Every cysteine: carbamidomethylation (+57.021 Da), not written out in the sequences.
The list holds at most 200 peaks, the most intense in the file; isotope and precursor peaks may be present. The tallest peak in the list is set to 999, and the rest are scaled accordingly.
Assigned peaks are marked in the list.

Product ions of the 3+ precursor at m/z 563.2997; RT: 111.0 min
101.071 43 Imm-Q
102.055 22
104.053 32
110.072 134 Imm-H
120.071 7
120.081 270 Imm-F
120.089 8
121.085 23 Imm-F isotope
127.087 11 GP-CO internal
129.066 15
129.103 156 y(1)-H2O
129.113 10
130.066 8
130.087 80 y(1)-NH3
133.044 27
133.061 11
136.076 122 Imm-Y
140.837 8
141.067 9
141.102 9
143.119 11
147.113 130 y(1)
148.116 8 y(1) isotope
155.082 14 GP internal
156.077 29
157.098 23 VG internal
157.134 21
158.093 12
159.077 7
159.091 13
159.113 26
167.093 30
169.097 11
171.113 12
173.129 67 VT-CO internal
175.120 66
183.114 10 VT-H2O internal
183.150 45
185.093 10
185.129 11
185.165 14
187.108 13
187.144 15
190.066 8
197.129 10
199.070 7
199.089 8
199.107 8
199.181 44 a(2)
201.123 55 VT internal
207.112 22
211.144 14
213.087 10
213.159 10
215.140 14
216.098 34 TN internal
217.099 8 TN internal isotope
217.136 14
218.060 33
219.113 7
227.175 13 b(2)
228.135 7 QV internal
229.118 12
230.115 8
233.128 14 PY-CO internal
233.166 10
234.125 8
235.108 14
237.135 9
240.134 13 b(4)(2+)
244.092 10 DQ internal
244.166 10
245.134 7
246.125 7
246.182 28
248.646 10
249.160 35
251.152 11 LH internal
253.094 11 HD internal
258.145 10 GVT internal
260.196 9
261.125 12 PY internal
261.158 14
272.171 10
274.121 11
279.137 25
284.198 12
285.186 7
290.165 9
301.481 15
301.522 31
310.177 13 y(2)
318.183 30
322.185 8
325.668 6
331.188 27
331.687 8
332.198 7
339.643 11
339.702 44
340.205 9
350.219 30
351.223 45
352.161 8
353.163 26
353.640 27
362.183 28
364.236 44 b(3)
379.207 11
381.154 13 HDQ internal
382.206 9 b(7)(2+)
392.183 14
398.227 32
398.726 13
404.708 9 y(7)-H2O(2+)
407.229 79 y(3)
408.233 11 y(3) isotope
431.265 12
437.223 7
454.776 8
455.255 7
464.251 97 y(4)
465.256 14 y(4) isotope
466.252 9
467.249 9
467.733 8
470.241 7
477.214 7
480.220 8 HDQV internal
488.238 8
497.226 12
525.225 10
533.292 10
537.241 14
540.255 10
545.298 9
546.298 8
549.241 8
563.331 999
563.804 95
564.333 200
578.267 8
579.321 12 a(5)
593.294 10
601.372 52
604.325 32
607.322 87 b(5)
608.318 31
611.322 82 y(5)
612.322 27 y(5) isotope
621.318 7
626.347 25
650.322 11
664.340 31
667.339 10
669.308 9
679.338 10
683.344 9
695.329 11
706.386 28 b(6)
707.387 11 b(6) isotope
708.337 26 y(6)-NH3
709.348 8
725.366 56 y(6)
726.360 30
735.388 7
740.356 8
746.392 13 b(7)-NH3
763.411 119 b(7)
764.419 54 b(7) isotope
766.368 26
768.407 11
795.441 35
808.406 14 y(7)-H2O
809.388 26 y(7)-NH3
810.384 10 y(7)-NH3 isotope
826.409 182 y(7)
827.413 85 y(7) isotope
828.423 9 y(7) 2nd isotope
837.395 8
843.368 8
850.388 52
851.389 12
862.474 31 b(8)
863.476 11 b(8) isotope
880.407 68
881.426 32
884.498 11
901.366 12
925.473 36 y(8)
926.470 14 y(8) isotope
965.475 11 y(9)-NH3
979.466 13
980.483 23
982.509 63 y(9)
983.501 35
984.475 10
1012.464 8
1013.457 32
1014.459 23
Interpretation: LLHDQVGVTNFGPYK - 99%
Modifications: none | Calculated monoisotopic mass: 1686.8730 Da | Precursor error: +2.6 ppm | Explained intensity: 43% | Cleavages seen: 13 of 14 | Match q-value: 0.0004

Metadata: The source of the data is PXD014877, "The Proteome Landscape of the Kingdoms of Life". Recorded for this sample: organism: Gallus gallus; fraction: high-pH fraction 7. Protein cleavage by trypsin. Peptides were fragmented with HCD and the spectra were recorded on Q Exactive.